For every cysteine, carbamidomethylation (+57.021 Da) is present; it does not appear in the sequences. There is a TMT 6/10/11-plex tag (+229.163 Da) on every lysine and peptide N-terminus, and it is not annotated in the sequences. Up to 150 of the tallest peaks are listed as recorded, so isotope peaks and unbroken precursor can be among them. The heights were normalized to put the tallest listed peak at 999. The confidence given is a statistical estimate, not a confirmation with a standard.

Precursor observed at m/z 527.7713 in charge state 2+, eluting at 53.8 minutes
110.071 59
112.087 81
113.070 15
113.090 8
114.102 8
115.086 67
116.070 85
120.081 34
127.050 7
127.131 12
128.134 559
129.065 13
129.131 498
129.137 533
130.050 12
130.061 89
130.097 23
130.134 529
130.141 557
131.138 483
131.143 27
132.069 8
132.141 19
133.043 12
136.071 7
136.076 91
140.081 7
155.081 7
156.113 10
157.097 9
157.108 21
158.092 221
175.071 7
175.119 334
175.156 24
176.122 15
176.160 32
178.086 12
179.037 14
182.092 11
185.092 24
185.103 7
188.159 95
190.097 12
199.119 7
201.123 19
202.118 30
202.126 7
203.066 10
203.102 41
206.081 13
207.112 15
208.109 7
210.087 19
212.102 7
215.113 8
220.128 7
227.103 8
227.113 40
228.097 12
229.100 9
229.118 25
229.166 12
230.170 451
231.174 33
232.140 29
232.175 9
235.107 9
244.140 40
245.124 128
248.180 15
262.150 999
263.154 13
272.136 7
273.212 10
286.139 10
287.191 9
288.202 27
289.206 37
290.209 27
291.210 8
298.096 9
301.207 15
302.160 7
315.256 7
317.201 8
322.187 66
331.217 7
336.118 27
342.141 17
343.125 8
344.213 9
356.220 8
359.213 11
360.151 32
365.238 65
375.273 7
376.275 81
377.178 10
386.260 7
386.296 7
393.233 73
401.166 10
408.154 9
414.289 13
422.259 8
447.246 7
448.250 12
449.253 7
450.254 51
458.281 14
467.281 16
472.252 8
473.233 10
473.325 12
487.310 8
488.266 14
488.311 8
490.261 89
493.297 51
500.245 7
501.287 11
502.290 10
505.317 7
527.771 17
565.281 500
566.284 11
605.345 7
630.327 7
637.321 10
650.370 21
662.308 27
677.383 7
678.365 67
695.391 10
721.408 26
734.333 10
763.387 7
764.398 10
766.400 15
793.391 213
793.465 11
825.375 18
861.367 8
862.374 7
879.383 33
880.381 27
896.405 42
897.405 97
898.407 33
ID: YGDLDSR
Match confidence: 99%
Mods: only the fixed ones
Precursor mass error: -1.3 ppm
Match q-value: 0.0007
Source protein: Phosphatidate cytidylyltransferase 1 (CDS1, Q92903)
Location: 47-53
Species: Homo sapiens
Residues the ladder does not order: none
Fragment annotation: imm(R-17) at 112.087; imm(R-17) M+1 at 113.090; tag reporter at 127.131; tag reporter at 128.134; tag reporter at 129.131; tag reporter at 129.137; tag reporter at 130.134; tag reporter at 130.141; tag reporter at 131.138; tag reporter at 131.143; tag reporter M+1 at 132.141; imm(Y) at 136.076; y1-18 at 157.108; y1-17 at 158.092; internal DS-28 at 175.071; y1 at 175.119; y1 M+1 at 176.122; internal DL-28 at 201.123; internal DL-28 M+1 at 202.126; internal DS at 203.066; internal DL at 229.118; cleaved tag at 230.170; cleaved tag M+1 at 231.174; cleaved tag M+2 at 232.175; y2-18 at 244.140; y2-17 at 245.124; y2 at 262.150; y2 M+1 at 263.154; internal GDL at 286.139; y3-17 at 360.151; a1 at 365.238; y3 at 377.178; b1 at 393.233; internal GDLD at 401.166; a2 at 422.259; b2 at 450.254; y4-18 at 472.252; y4-17 at 473.233; y4 at 490.261; prec^2 at 527.771; b3 at 565.281; b3 M+1 at 566.284; a4 at 650.370; y6 at 662.308; b4 at 678.365; b5 at 793.391

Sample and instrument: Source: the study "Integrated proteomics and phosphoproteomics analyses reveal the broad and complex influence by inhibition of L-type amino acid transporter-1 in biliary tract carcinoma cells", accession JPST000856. The material is from Homo sapiens. Sample details: strain: KKU-213; material: biliary tract cancer cells; extract: whole proteome. Enzyme: trypsin. Data were collected on Q Exactive.